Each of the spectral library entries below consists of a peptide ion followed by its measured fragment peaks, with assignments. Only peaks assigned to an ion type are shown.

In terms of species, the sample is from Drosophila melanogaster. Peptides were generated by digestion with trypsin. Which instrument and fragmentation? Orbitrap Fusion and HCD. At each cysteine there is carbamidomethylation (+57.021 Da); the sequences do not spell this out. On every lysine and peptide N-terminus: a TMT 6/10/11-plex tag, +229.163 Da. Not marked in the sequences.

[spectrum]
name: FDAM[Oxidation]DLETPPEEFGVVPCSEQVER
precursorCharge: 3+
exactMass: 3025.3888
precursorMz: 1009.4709
120.081,0.14 = immonium F
171.112,0.04 = internal TP-CO
175.119,0.21 = y1
195.113,0.12 = internal PP
199.107,0.07 = internal TP
227.102,0.12 = internal PE
230.095,0.05 = internal PC-CO
230.169,0.28 = tag ion
258.090,0.11 = internal PC
296.160,0.04 = internal TPP
304.163,0.06 = y2
324.155,0.22 = internal PPE
345.122,0.05 = internal PCS
349.244,0.05 = a1
356.144,0.14 = internal PEE
377.239,0.07 = b1
403.230,0.04 = y3
425.203,0.09 = internal ETPP
453.197,0.34 = internal PPEE
474.164,0.06 = internal PCSE
492.265,0.19 = b2
502.726,0.10 = y8 2+
531.288,0.07 = y4
560.234,0.05 = internal PEEFG
563.302,0.15 = b3
600.265,0.09 = internal PPEEF
602.224,0.06 = internal PCSEQ
657.286,0.11 = internal PPEEFG
701.289,0.05 = internal PCSEQV
710.342,0.03 = b4
747.362,0.10 = y6
761.365,0.22 = b5-CH4SO
825.365,0.42 = b5
874.451,0.08 = b6-CH4SO
881.409,0.03 = y15 2+
907.393,0.12 = y7
929.930,0.04 = y16 2+
930.435,0.07 = y16 2+ iso1
938.449,0.14 = b6
987.424,0.08 = y8-NH3
1003.492,0.26 = b7-CH4SO
1004.441,1.00 = y8
1039.498,0.04 = a7
1067.490,0.28 = b7
1103.513,0.33 = y9
1150.525,0.18 = b8-H2O
1168.539,0.30 = b8
1202.580,0.04 = y10
1259.604,0.20 = y11
1406.666,0.15 = y12
1535.714,0.05 = y13
1761.808,0.09 = y15
Confidence: almost certain

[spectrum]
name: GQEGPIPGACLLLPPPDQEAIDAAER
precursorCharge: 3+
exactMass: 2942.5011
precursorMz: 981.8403
133.043,0.08 = immonium C(cam)
175.119,0.20 = y1
226.118,0.29 = internal PGA
230.169,0.23 = tag ion
287.135,0.04 = y2-NH3
373.134,0.04 = internal DQE
386.149,0.23 = internal PGAC
407.192,0.04 = internal PPPD
446.236,0.17 = y4
499.234,0.10 = internal PGACL
544.293,0.08 = b3
561.260,0.04 = y5
601.314,0.14 = b4
656.313,0.27 = y12 2+
656.813,0.28 = y12 2+ iso1
698.365,0.07 = b5
704.838,0.06 = y13 2+
705.340,0.08 = y13 2+ iso1
745.382,0.08 = y7
783.456,0.30 = a6
811.450,1.00 = b6
1002.483,0.13 = y9
1036.562,0.07 = b9
1117.514,0.04 = y10
1196.591,0.11 = b10
1214.564,0.17 = y11
1281.683,0.05 = a11
1309.679,0.07 = b11
1311.610,0.07 = y12
1391.649,0.07 = y13-NH3
1408.669,0.41 = y13
1422.758,0.08 = b12
Confidence: almost certain

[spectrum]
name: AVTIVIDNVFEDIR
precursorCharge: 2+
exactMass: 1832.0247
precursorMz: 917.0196
120.081,0.34 = immonium F
158.092,0.07 = y1-NH3
175.119,0.39 = y1
187.144,0.08 = internal TI-CO
201.123,0.08 = internal VT
215.138,0.07 = internal TI
229.118,0.11 = internal ID
230.169,0.60 = tag ion
273.212,0.13 = a1
288.202,1.00 = y2
301.207,0.37 = b1
372.280,0.16 = a2
392.146,0.07 = internal FED
400.275,0.27 = b2
403.230,0.14 = y3
473.329,0.07 = a3
501.323,0.31 = b3
596.395,0.08 = b4-H2O
614.407,0.22 = b4
713.475,0.25 = b5
826.560,0.12 = b6
892.452,0.40 = y7
941.587,0.19 = b7
1120.562,0.17 = y9
1219.633,0.10 = y10
1332.710,0.10 = y11
1433.761,0.17 = y12
1532.836,0.14 = y13
Confidence: almost certain